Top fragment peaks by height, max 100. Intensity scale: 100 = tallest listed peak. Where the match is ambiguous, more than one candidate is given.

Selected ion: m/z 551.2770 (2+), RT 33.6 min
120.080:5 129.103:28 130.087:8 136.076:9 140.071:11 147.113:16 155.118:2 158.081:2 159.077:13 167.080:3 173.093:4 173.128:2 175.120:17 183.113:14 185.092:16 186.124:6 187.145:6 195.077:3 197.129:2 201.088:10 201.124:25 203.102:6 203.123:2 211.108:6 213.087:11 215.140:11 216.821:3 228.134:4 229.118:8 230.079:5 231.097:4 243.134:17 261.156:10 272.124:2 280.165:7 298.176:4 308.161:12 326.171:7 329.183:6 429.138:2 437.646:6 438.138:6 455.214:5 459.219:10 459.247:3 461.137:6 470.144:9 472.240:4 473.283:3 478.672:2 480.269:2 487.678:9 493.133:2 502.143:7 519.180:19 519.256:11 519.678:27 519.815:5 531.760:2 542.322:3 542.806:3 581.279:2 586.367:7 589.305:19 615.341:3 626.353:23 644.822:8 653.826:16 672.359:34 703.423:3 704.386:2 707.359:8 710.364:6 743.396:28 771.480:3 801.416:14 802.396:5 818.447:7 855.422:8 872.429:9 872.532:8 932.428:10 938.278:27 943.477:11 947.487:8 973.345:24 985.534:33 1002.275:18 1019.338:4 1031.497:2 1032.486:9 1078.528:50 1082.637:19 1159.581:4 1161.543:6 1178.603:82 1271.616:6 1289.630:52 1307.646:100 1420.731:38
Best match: SAAEAGGVFHR
Posterior probability: 90%
Modified residues: none; Elemental formula: C47H72N16O15; Theoretical neutral mass: 1100.5363 Da; Error: +2.8 ppm; From protein: Serine/threonine-protein phosphatase CPPED1 (CPPED1, Q9BRF8); Measured neutral mass: 1100.539 Da; Residues the ladder does not order: S1-A2, A3-E4, G7-V8, F9-H10
What each peak is: [(175.12, "y1"), (459.25, "y3"), (615.34, "y5"), (672.36, "y6"), (743.40, "y7"), (943.48, "y9"), (472.24, "y9(2+)"), (159.08, "b2"), (455.21, "b10-18(2+)"), (120.08, "imm. F")]

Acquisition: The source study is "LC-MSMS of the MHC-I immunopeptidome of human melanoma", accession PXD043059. Sampled organism(s): Homo sapiens. The peptides under study were measured in the absence of a protease digestion step. The instrument was orbitrap.